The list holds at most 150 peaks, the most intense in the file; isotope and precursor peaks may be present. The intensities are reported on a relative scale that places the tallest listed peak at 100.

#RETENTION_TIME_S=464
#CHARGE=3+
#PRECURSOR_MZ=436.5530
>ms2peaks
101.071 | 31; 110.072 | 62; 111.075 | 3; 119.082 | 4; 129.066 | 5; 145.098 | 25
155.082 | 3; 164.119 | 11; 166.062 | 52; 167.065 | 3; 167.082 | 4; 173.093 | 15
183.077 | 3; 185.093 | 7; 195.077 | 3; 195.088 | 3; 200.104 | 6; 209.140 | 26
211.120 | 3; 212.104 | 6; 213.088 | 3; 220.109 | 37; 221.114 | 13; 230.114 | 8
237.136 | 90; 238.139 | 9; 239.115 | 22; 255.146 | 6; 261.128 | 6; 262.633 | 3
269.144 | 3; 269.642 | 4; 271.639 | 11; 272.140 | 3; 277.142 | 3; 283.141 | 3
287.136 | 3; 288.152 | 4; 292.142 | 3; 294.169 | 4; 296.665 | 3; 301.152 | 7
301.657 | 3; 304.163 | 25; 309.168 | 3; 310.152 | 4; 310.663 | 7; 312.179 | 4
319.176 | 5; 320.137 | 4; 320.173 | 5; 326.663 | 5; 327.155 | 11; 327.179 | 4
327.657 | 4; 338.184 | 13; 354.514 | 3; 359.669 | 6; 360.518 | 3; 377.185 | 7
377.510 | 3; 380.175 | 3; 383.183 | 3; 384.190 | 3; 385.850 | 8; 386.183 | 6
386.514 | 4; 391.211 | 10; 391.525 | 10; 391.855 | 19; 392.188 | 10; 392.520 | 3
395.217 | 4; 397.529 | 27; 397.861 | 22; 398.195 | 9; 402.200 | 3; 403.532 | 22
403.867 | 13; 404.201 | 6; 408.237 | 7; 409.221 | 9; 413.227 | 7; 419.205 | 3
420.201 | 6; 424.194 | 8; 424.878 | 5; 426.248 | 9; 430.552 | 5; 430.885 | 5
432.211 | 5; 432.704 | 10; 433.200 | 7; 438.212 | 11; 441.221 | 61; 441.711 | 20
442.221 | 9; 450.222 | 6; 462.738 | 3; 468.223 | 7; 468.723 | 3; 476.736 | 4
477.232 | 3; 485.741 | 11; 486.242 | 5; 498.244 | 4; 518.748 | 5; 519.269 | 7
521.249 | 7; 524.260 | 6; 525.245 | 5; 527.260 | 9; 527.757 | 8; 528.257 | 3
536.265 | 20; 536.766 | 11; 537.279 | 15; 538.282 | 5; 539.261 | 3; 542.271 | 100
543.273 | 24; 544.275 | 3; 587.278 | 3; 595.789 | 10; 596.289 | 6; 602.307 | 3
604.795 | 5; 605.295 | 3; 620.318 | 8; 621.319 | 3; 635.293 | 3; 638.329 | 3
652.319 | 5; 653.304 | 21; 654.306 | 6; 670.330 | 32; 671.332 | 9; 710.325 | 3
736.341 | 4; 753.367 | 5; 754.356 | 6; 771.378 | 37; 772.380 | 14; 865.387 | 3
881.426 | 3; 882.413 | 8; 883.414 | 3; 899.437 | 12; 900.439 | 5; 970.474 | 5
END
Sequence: VHTAQTQTHRE, 99%
Modifications: none
Chemical formula: C53H86N20O19
Calculated monoisotopic mass: 1306.6378 Da
Backbone bonds with an ion: 9 of 10
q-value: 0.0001
Stretches of unproven order: R10-E11
Fragment annotation: 101.07: imm. Q, 110.07: imm. H, 111.08: imm. H 13C, 145.10: TA-CO internal, 155.08: TA-H2O internal, 173.09: TA internal, 200.10: AQ internal, 209.14: a2, 211.12: HT-CO internal, 212.10: QT-H2O internal, 230.11: QT internal, 237.14: b2, 238.14: b2 13C, 239.12: HT internal, 262.63: y4-H2O^2, 269.14: b5^2, 271.64: y4^2, 272.14: y4^2 13C, 283.14: TAQ-H2O internal, 287.14: y2-NH3, 292.14: HTA-H2O internal, 294.17: HR internal, 301.15: TAQ internal, 304.16: y2, 310.15: HTA internal, 310.66: b6-H2O^2, 320.17: b3-H2O, 326.66: y5-H2O^2, 327.16: y5-NH3^2, 327.66: y5-NH3^2 13C, 338.18: b3, 377.19: y6-H2O^2, 391.21: b4-H2O, 395.22: THR internal, 402.20: TAQT internal, 403.53: y10^3, 403.87: y10^3 13C, 404.20: y10^3 13C2, 409.22: b4, 424.19: y3-NH3, 430.55: parent-H2O^3, 430.89: parent-H2O^3 13C, 438.21: HTAQ internal, 441.22: y3, 441.71: y7-NH3^2, 442.22: y3 13C, 450.22: y7^2, 468.22: TQTH internal, 476.74: y8-H2O^2, 485.74: y8^2, 486.24: y8^2 13C, 519.27: b5-H2O, 524.26: y4-H2O, 525.25: y4-NH3, 527.26: y9-H2O^2, 527.76: y9-H2O^2 13C, 528.26: y9-H2O^2 13C2, 536.27: y9^2, 536.77: y9^2 13C, 537.28: b5, 538.28: b5 13C, 542.27: y4, 543.27: y4 13C, 544.28: y4 13C2, 595.79: y10-H2O^2, 596.29: y10-H2O^2 13C, 604.80: y10^2, 605.30: y10^2 13C, 620.32: b6-H2O, 621.32: b6-H2O 13C, 638.33: b6, 652.32: y5-H2O, 653.30: y5-NH3, 654.31: y5-NH3 13C, 670.33: y5, 671.33: y5 13C, 753.37: y6-H2O, 754.36: y6-NH3, 771.38: y6, 772.38: y6 13C, 881.43: y7-H2O, 882.41: y7-NH3, 883.41: y7-NH3 13C, 899.44: y7, 900.44: y7 13C, 970.47: y8

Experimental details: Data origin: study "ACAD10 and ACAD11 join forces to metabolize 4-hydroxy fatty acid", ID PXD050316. Source species: Homo sapiens. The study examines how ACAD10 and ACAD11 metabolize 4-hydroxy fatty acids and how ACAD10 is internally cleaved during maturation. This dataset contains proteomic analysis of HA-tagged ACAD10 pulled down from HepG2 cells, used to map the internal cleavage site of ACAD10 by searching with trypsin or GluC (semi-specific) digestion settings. The digestion used Glu-C. Measured on Orbitrap Fusion Lumos (HCD).